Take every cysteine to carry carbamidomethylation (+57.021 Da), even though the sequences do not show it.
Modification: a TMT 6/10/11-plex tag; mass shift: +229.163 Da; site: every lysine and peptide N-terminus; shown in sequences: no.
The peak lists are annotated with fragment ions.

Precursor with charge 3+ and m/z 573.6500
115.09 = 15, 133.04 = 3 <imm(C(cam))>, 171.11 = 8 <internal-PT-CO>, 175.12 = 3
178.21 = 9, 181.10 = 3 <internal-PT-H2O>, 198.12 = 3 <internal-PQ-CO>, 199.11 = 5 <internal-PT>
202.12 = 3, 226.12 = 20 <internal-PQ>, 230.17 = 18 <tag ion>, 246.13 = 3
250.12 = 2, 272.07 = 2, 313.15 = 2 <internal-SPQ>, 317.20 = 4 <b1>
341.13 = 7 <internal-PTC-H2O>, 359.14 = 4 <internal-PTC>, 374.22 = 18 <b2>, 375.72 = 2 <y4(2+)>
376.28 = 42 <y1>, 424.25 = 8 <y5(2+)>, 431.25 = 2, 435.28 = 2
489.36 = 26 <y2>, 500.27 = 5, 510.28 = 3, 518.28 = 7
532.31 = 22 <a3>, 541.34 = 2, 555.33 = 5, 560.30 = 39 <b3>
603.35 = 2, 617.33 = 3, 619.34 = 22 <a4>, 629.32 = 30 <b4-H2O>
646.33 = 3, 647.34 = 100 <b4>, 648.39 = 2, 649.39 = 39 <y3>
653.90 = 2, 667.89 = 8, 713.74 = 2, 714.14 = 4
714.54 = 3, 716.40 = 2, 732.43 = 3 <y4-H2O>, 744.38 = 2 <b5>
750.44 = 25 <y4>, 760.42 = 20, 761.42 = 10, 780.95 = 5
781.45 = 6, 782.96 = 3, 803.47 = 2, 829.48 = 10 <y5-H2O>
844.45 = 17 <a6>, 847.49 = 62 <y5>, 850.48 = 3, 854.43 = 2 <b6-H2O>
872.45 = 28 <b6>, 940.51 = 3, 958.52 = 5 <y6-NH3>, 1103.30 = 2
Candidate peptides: {"SGWSPQPTCIK": "99%"}
Modified residues: only the fixed ones | Formula: C71[13C]8H125N17[15N]2O21S | Precursor error: +3.2 ppm | Cleavages seen: 10 of 10 | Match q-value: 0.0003 | Taxon: Felis catus | Measured neutral mass: 1717.928 Da | Order taken from the database: none

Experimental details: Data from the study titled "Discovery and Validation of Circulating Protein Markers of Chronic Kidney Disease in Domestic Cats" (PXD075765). This one is from Felis catus. The protein sample was treated with trypsin for digestion. The measurements were made on Orbitrap Fusion Lumos.